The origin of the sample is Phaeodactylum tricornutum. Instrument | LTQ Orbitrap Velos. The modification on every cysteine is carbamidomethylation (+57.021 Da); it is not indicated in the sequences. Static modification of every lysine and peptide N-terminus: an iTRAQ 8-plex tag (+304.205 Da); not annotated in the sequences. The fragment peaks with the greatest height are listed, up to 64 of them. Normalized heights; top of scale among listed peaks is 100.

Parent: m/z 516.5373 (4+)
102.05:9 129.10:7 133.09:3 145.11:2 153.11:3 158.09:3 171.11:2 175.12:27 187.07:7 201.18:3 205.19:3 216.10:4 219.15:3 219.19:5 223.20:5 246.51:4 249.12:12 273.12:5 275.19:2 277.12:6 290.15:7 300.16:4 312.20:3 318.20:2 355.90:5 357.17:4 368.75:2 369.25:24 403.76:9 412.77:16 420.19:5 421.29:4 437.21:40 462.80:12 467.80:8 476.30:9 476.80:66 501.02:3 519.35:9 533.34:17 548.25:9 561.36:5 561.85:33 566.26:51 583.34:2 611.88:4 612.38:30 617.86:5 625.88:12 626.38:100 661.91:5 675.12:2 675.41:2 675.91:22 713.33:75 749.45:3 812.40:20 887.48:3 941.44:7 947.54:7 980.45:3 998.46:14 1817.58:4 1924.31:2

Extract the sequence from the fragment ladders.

The neutral mass of the precursor (m/z 516.5373, 4+) is 2062.120 Da.

From a start of water plus a proton (19.018), the y ions read from the C-terminal end:
y1 175.12: +156.10 = R
y2 290.15: +115.03 = D
y3 437.21: +147.06 = F
y4 566.26: +129.05 = E
y5 713.33: +147.07 = F
y6 812.40: +99.07 = V
y7 941.44: +129.04 = E
y8 998.46: +57.02 = G
Interval from the last y ion to the full peptide (MH+): 1064.67 = an unread stretch

Combined: <1064.67>GEVFEFDR. These steps give only the mass of each gap.

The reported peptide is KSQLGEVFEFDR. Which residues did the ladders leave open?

[+304.2054]-K[+304.2054]SQL accounts for the 1064.67 gap (calc. 1064.680).
Peptide mass: 2062.131 Da (calculated).

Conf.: high
Annotation: 626.38 is b6^2; 713.33 is y5; 476.80 is b3^2; 566.26 is y4; 437.21 is y3; 561.85 is b5^2; 175.12 is y1; 369.25 is b1^2; 675.91 is b7^2; 812.40 is y6; 533.34 is b4^2; 412.77 is b2^2; 998.46 is y8; 249.12 is int. FE-CO; 548.25 is y4-H2O; 403.76 is b2-H2O^2; 102.05 is Imm-E; 467.80 is b3-H2O^2; 941.44 is y7; 290.15 is y2; 187.07 is int. GE; 277.12 is int. FE; 617.86 is b6-NH3^2; 273.12 is y2-NH3; 420.19 is y3-NH3; 300.16 is int. LGE; 357.17 is y5^2; 216.10 is int. SQ; 158.09 is y1-NH3; 980.45 is y8-H2O; 887.48 is b10^2; 749.45 is b8^2; 171.11 is int. LG